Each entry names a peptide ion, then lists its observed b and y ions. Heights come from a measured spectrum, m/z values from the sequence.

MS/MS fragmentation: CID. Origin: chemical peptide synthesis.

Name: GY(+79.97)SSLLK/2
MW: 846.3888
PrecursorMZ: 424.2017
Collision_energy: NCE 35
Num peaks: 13
147.113 170 y1
260.197 220 y2
274.176 40 y5^2
301.058 509 b2
373.281 100 y3
388.090 120 b3
395.691 40 y6^2
460.313 180 y4
475.122 30 b4
547.345 999 y5
588.207 80 b5
701.291 120 b6
790.375 10 y6

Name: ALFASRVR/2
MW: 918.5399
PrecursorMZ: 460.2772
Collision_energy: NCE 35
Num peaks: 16
175.119 660 y1
185.128 354 b2
259.164 81 y4^2
274.187 258 y2
294.682 161 y5^2
332.197 370 b3
368.217 999 y6^2
403.234 113 b4
424.759 403 y7^2
430.288 129 y3
490.266 16 b5
517.320 370 y4
588.358 483 y5
646.367 596 b6
735.426 516 y6
745.436 709 b7

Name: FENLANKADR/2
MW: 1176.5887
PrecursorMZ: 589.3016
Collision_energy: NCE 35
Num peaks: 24
175.119 100 y1
277.118 170 b2
290.146 40 y2
302.164 20 y5^2
337.683 40 y6^2
361.183 130 y3
391.161 200 b3
394.225 50 y7^2
409.214 20 b7^2
451.246 490 y8^2
489.278 180 y4
502.246 60 b9^2
504.245 370 b4
515.767 180 y9^2
575.282 150 b5
603.321 280 y5
674.358 999 y6
689.325 50 b6
787.442 200 y7
817.420 60 b7
888.457 40 b8
901.485 270 y8
1003.484 210 b9
1030.528 20 y9

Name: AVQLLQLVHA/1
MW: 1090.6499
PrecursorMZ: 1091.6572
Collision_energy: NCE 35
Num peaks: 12
412.255 80 b4
439.266 40 y4
525.340 200 b5
567.325 100 y5
653.398 170 b6
680.409 60 y6
766.482 809 b7
793.493 50 y7
865.551 809 b8
921.552 40 y8
1002.609 999 b9
1020.620 80 y9

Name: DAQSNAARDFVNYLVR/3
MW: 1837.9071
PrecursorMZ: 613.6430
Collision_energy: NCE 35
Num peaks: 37
175.119 20 y1
187.071 30 b2
274.187 150 y2
275.671 30 y4^2
315.130 40 b3
332.692 20 y5^2
382.227 80 y6^2
387.271 170 y3
402.162 40 b4
407.694 20 b8^2
455.761 20 y7^2
465.207 90 b9^2
513.274 30 y8^2
516.205 50 b5
538.741 430 b10^2
550.335 220 y4
587.242 90 b6
588.276 999 b11^2
591.325 150 y9^2
626.844 130 y10^2
645.297 200 b12^2
658.279 20 b7
662.362 100 y11^2
664.378 669 y5
719.383 140 y12^2
726.829 350 b13^2
763.446 879 y6
783.371 310 b14^2
814.380 250 b8
826.929 290 y14^2
832.905 220 b15^2
862.447 60 y15^2
910.515 20 y7
929.407 80 b9
1025.542 20 y8
1076.476 90 b10
1175.544 20 b11

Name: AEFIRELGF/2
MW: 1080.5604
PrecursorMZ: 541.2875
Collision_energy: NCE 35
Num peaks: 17
166.086 140 y1
201.087 210 b2
223.108 490 y2
336.192 40 y3
348.155 220 b3
441.248 769 y7^2
458.748 130 b8^2
461.239 70 b4
465.234 40 y4
505.769 10 y8^2
617.341 140 b5
621.336 529 y5
734.420 320 y6
746.383 120 b6
859.467 999 b7
881.488 759 y7
916.489 430 b8